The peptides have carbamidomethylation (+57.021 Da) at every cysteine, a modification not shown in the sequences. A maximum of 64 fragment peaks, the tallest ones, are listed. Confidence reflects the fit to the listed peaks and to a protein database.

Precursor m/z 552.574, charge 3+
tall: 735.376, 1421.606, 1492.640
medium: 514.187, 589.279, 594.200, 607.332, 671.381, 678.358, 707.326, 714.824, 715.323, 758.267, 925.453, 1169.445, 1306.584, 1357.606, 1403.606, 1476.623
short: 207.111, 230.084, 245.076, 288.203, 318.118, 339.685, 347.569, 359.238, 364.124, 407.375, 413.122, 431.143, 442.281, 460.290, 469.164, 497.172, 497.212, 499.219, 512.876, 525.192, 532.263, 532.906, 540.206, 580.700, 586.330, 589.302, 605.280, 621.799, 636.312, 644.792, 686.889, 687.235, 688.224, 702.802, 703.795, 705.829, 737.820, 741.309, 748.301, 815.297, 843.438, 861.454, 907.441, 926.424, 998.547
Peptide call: YADEDHW(kyn)GAM(ox)TALR (probable)
Modified residues: oxidation to kynurenine on W7 and oxidation on M10
Chemical formula: C70H102N20O25S
Calculated mass: 1654.7046 Da
Intensity explained: 66%
Cleavages seen: 13 of 13
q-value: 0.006
Source protein: TonB-dependent receptor (CCNA_01859, A0A0H3C8C8)
Taxon: Caulobacter vibrioides
Explained peaks: y(2) 288.203 | y(3) 359.238 | y(4) 460.290 | y(5) 607.332 | y(6) 678.358 | y(6)²⁺ 339.685 | y(7) 735.376 | y(8) 925.453 | y(10)²⁺ 589.279 | y(11) 1306.584 | y(12) 1421.606 | y(13) 1492.640 | b(5) 594.200 | b(9)²⁺ 525.192 | b(13)²⁺ 741.309 | y(4)-H2O 442.281 | y(5)-H2O 589.302 | y(7)-CH4SO 671.381 | y(8)-CH4SO 861.454 | y(8)-H2O 907.441 | y(11)-H2O²⁺ 644.792 | y(12)-CH4SO 1357.606 | y(12)-H2O 1403.606 | y(12)-NH3²⁺ 702.802 | y(13)-H2O²⁺ 737.820 | a(2) 207.111 | DE internal 245.076 | ADED internal 431.143

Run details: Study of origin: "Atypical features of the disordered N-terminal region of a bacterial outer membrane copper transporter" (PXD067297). The sample was taken from Caulobacter vibrioides NA1000. Periplasmic/OM extraction with Zwittergent, FASP digestion with trypsin or trypsin/Glu-C, nanoElute C18 column, timsTOF Pro PASEF, Mascot search. Protein cleavage by trypsin. Acquired on timsTOF Pro.